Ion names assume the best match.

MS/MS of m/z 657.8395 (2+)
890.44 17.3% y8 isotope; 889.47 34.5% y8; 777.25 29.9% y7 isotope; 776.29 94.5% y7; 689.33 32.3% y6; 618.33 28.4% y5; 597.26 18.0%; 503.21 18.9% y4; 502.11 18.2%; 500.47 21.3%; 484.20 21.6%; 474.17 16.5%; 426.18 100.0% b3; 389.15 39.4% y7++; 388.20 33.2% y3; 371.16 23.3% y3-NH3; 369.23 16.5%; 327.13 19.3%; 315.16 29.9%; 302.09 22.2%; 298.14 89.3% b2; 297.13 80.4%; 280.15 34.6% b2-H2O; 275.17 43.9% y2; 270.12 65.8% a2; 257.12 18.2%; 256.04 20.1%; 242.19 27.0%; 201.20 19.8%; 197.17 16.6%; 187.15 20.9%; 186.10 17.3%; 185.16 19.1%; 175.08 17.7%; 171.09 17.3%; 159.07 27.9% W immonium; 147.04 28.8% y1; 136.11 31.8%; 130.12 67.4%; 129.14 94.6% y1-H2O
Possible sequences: {"[-17.0265]-QWQLSADDLKK": "99%"}
Calculated mass: 1313.6616 Da; Backbone bonds with an ion: 9 of 10; Species: Mus musculus

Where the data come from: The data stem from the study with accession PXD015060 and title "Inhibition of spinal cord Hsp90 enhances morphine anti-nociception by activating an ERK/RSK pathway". This one is from Mus musculus. Conditions of this sample: material: spinal cord lysate; extract: SDS-PAGE gel slice, in-gel trypsin digest. MS instrument: Orbitrap Fusion Lumos. Fragments were measured at unit resolution, so match them within 0.5 m/z.